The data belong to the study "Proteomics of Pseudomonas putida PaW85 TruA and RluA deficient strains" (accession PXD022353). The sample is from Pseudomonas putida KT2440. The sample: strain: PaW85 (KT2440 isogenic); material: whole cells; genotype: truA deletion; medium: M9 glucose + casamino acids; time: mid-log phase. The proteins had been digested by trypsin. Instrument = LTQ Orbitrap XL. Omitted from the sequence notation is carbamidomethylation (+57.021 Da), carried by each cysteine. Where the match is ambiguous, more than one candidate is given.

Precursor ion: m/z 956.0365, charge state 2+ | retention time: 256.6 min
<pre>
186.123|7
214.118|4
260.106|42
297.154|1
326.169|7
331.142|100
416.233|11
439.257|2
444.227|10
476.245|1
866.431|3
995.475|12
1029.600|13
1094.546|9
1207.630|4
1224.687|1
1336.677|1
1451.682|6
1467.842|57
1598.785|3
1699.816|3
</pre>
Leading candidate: MQAIPLDIPEVVLFTPK, probability 0.90
Formula: C90H147N19O24S | Error: -0.1 ppm | Backbone bonds with an ion: 5 of 16 | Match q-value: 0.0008 | Protein: dTDP-4-dehydrorhamnose 3,5-epimerase (rfbC, Q88LZ4) | Position in protein: 1-17 | Organism: Pseudomonas putida
Fragment assignments: 331.14 b3+, 1467.84 y13+, 260.11 b2+, 1029.60 y9+, 416.23 a4+, 444.23 b4+, 326.17 internal PLD, 1207.63 b11+, 439.26 internal IPLD